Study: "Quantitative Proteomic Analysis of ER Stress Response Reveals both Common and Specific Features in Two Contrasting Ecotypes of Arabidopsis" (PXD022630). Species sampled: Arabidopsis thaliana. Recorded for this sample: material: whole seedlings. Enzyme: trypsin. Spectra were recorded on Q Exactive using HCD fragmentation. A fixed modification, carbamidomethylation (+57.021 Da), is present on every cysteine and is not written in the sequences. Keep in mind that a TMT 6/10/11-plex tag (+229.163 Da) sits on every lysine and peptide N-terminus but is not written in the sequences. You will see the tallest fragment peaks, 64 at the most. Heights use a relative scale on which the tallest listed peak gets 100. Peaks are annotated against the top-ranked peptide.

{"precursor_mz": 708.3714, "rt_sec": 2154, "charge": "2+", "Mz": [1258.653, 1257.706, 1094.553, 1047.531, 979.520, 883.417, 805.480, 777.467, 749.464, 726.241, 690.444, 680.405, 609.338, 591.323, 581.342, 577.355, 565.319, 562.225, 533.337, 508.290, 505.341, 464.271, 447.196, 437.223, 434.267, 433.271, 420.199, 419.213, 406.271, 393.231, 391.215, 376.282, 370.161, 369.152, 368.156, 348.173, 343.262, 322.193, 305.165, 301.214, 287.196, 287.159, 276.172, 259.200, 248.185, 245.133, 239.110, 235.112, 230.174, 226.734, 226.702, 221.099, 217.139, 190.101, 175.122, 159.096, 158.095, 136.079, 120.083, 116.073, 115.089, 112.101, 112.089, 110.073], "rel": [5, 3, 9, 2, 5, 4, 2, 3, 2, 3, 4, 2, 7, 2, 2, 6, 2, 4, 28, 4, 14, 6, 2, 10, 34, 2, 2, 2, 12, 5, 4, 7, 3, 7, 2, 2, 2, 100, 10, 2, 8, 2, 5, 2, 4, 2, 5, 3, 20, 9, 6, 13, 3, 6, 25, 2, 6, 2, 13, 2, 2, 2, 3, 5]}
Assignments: 112.089 (immonium R-NH3), 120.083 (immonium F), 158.095 (y1-NH3), 159.096 (y1-NH3+i), 175.122 (y1), 217.139 (internal PF-CO), 230.174 (whole tag), 235.112 (internal FS), 245.133 (internal PF), 259.200 (a1), 287.196 (b1), 305.165 (y2-NH3), 322.193 (y2), 406.271 (a2), 419.213 (y3-H2O), 420.199 (y3-NH3), 434.267 (b2), 437.223 (y3), 447.196 (internal PFSD), 505.341 (a3), 533.337 (b3), 562.225 (internal PFSDN(deam)), 749.464 (a5), 777.467 (b5), 883.417 (y7), 979.520 (b7), 1094.553 (b8)
Possible peptides: {"GFVPFSDN(deam)FR": 0.99}
Matched intensity: 69%
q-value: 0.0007
Precursor neutral mass: 1414.728 Da